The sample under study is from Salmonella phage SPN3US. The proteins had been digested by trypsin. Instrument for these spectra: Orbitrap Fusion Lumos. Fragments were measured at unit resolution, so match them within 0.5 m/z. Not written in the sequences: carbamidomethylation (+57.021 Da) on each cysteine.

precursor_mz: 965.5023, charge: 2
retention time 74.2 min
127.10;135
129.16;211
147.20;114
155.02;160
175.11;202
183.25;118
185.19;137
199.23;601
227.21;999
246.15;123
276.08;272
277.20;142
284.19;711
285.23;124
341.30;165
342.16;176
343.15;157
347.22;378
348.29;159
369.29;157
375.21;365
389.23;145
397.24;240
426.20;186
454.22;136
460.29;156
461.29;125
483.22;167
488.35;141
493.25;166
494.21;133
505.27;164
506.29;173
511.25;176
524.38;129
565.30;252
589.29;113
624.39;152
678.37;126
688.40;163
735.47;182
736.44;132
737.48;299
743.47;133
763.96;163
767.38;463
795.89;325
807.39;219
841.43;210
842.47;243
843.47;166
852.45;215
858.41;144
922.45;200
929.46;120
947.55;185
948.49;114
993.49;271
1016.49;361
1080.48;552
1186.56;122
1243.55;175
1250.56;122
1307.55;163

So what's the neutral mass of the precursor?
It comes to 1928.990 Da, via (m/z − 1.00728) × 2.

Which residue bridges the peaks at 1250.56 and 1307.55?
The peaks are 56.99 apart, matching glycine (G) with residue mass 57.02.

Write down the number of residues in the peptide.
19 residues in total.

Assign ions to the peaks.
175.11: y1; 199.23: a2; 227.21: b2; 246.15: y2; 347.22: y3; 369.29: a4; 397.24: b4; 494.21: y4; 565.30: y5; 678.37: y6; 737.48: b8; 767.38: y15²⁺; 795.89: y16²⁺; 807.39: y7; 852.45: y17²⁺; 922.45: y8; 993.49: y9; 1080.48: y10; 1250.56: y12; 1307.55: y13

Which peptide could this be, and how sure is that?
LLIGPEGGLSADEIAM[+15.9949]TAR - confident

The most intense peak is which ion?
m/z 227.21 is labelled b2, which refers to the first 2 residues (LL), charge 1+.

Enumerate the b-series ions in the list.
b2, b4 and b8.

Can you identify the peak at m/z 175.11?
What appears at m/z 175.11 is y1, namely the last residue (R), charge 1+.